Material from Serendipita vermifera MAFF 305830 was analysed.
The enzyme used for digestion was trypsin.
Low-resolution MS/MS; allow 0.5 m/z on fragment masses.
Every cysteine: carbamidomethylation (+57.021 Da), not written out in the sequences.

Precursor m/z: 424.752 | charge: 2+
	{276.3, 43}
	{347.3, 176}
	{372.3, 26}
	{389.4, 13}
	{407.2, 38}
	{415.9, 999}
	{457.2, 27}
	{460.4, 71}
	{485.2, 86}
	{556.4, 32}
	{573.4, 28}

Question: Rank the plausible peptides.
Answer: QFIIATR (0.99)

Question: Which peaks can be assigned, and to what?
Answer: 347.3 y3; 372.3 b3-NH3; 389.4 b3; 415.9 p-H2O++; 460.4 y4; 485.2 b4-NH3

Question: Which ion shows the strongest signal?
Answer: The ion observed at m/z 415.9 is p-H2O++. It represents the whole peptide after loss of water.

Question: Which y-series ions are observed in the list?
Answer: y3 and y4.

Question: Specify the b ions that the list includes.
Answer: b3.

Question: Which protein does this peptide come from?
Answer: Uncharacterized protein (M408DRAFT_192935, A0A0C2WJ78), residues 172 to 178 (shared; other genes: 1).